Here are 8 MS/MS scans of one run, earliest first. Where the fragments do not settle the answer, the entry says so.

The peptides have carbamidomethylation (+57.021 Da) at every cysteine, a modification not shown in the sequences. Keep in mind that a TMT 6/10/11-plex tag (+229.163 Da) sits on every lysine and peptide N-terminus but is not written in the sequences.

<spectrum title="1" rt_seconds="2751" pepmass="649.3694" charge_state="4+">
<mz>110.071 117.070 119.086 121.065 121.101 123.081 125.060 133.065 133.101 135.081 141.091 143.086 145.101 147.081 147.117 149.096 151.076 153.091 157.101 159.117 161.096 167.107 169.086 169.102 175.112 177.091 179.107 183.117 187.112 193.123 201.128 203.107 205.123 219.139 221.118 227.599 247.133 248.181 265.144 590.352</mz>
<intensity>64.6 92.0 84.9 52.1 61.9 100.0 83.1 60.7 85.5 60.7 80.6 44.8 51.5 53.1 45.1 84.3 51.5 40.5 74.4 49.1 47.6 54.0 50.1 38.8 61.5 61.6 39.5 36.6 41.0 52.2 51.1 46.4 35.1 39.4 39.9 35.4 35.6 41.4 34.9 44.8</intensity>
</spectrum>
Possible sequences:
  AAAFEDQENETVVVKEK (prob. 0.60)
Fragment ions: {"b4": 590.352}

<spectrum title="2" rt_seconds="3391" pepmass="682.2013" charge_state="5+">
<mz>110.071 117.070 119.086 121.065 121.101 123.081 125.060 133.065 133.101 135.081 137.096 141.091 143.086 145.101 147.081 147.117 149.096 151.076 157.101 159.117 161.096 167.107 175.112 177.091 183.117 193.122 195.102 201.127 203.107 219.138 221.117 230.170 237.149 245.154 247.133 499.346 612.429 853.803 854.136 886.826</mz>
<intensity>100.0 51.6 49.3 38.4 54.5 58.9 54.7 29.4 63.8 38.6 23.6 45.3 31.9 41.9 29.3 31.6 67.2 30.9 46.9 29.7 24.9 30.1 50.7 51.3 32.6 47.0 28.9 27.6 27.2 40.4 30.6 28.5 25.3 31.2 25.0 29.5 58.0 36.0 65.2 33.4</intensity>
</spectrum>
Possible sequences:
  LGVLHVGQKLEEQDEFEKTYK (prob. 0.60)
Fragment ions: {"y15+++": 853.803, "y16+++": 886.826, "b3": 499.346, "b4": 612.429, "imm(H)": 110.071, "cleaved tag": 230.170, "y15+++ isotope": 854.136}

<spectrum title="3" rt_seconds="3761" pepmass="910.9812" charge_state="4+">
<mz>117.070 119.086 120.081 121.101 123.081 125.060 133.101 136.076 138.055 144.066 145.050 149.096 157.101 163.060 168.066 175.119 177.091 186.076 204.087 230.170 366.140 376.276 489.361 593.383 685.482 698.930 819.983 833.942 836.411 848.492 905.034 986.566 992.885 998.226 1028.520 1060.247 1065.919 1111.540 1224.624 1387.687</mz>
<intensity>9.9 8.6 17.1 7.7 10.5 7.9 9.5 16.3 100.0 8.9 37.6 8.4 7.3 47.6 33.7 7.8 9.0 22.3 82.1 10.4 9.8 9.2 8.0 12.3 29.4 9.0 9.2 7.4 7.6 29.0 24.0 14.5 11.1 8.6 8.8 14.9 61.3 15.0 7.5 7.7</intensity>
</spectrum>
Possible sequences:
  NYSEGLSVHTHIVSTSNFSETSAFMPVLK (prob. 0.60)
Fragment ions: {"y1": 376.276, "y2": 489.361, "y4": 685.482, "b13++": 833.942, "b17++": 1028.520, "imm(F)": 120.081, "imm(Y)": 136.076, "cleaved tag": 230.170}

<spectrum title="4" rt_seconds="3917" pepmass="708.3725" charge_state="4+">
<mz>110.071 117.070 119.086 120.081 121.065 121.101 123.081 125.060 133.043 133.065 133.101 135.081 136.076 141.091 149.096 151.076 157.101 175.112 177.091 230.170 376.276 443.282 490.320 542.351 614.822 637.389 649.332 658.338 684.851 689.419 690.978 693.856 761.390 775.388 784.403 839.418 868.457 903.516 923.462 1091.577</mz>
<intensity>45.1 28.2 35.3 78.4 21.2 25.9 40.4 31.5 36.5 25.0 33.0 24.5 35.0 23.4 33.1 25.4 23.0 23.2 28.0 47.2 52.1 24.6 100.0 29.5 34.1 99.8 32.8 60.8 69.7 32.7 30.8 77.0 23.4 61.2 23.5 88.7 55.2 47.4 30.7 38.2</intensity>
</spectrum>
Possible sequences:
  NVVFVDMGHSAYQVSVCAFNK (prob. 0.99)
Modifications: only the fixed ones | Cleavages seen: 14 of 20 | Order not fixed by the main ion series: N1-V2, V5-D6, M7-G8, V14-V16, C17-A18
Fragment ions: {"y1": 376.276, "y2": 490.320, "y3": 637.389, "y5": 868.457, "b2": 443.282, "b3": 542.351, "b4": 689.419, "b6": 903.516, "b8": 1091.577, "b9++": 614.822, "b10++": 658.338, "b11++": 693.856, "b12++": 775.388, "b13++": 839.418, "b10-H2O++": 649.332, "b11-H2O++": 684.851, "b15-H2O++": 923.462, "imm(H)": 110.071, "imm(F)": 120.081, "imm(C(cam))": 133.043, "imm(Y)": 136.076, "cleaved tag": 230.170}

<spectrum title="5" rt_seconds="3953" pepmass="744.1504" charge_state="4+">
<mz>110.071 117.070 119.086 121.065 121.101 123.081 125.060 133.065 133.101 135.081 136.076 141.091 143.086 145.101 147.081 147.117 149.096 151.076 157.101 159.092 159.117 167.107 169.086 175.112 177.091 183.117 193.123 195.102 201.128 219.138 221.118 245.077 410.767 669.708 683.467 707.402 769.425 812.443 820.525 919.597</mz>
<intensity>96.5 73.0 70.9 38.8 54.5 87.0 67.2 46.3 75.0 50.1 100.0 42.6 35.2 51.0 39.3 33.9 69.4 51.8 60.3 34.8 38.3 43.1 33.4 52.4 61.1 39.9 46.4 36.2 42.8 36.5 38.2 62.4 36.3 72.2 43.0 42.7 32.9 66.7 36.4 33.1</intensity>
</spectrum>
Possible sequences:
  VLLQHVHEGYEKDLWEYIED (prob. 0.90)
Modifications: only the fixed ones | Cleavages seen: 7 of 19 | Order not fixed by the main ion series: V1-Q4, H7-D13, Y17-D20
Fragment ions: {"b4": 683.467, "b5": 820.525, "b5++": 410.767, "b6": 919.597, "b13+++": 669.708, "b14+++": 707.402, "b15+++": 769.425, "b16+++": 812.443, "y2-H2O": 245.077, "imm(H)": 110.071, "imm(Y)": 136.076, "imm(W)": 159.092}

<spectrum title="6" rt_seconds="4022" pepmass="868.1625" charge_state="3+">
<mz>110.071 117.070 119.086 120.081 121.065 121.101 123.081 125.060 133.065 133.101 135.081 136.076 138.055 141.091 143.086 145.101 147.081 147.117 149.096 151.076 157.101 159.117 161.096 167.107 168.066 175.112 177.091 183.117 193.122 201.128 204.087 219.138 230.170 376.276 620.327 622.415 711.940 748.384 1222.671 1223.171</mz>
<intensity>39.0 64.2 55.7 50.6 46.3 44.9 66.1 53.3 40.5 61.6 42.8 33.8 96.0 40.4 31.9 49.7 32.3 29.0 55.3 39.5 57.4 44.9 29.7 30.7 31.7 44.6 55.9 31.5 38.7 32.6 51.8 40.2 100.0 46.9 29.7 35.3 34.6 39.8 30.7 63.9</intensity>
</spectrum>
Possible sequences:
  NFEQVAFDETKNVFVK (prob. 0.90)
Modifications: only the fixed ones | Cleavages seen: 5 of 15 | Order not fixed by the main ion series: N1-E3, V5-D8, E9-V13, F14-V15
Fragment ions: {"y1": 376.276, "y3": 622.415, "y8++": 711.940, "b3": 620.327, "b4": 748.384, "imm(F)": 120.081, "cleaved tag": 230.170}

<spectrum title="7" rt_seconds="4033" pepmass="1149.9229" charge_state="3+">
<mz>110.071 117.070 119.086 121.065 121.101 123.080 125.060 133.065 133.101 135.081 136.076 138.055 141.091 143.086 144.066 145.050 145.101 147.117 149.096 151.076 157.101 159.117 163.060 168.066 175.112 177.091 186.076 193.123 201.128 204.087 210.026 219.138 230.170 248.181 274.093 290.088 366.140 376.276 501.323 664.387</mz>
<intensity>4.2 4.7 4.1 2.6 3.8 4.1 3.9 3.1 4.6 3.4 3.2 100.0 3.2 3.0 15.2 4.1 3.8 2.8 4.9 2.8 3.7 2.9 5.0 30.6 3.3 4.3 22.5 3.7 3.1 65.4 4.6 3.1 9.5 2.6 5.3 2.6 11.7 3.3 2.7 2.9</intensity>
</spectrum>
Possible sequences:
  SALYYVDLSGGKCELLSDESLAVCSPR (prob. 0.60)
  APMTTVRGLHCMCTVGDRLYVIGGNHFR (prob. 0.10)
More than one sequence is compatible with the scan.
Fragment ions, assuming the first: {"b3": 501.323, "b4": 664.387, "imm(Y)": 136.076, "cleaved tag": 230.170}

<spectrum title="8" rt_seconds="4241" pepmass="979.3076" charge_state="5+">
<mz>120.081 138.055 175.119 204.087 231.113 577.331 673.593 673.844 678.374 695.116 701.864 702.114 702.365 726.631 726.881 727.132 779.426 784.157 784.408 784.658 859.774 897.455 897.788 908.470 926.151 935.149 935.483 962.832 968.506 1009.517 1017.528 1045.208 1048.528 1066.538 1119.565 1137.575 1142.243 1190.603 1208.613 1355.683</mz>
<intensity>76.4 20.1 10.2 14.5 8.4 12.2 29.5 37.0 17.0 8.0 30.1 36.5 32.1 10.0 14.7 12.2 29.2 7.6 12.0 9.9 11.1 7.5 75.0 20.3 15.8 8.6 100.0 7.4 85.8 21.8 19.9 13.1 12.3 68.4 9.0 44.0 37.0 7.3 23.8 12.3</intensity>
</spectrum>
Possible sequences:
  MEQEKHNPKTEFTCENLVFTASDLFAAGTETTSTTLR (prob. 0.90)
Modifications: only the fixed ones | Cleavages seen: 17 of 36 | Order not fixed by the main ion series: M1-P8, K9-E15, T20-D23, S33-L36
Fragment ions: {"y1": 175.119, "y5": 577.331, "y6": 678.374, "y7": 779.426, "y8": 908.470, "y9": 1009.517, "y10": 1066.538, "y11": 1137.575, "y12": 1208.613, "y13": 1355.683, "b8++": 726.881, "b15+++": 859.774, "b16+++": 897.788, "b17+++": 935.483, "b18+++": 968.506, "b19+++": 1017.528, "b23+++": 1142.243, "y10-H2O": 1048.528, "y11-H2O": 1119.565, "y12-H2O": 1190.603, "imm(F)": 120.081}

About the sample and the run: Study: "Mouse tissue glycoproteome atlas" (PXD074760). Organism: Mus musculus. This study builds a tissue-resolved N-glycoproteome and proteome atlas of adult male and female C57BL/6N mice across 19 tissues to find sex-linked glycosylation differences. For each tissue, digests from five male and five female mice plus a pooled reference were TMT11plex-labelled, then analysed as HILIC-enriched glycopeptide and unenriched peptide fractions. RIPA lysis, acetone precipitation, reduction/alkylation, trypsin digestion, TMT11plex labelling per tissue (5 male, 5 female, pooled reference), ZIC-HILIC glycopeptide enrichment; nanoLC on Aurora column, Orbitrap Exploris 240, positive DDA, stepped HCD for glycopeptides. Conditions of this sample: strain: C57BL/6N; material: small intestine; extract: glycopeptide enriched (ZIC-HILIC); sex: 5 male and 5 female mice plus pooled reference in one TMT set. Digestion: trypsin. These are HCD spectra acquired on Orbitrap Exploris 240.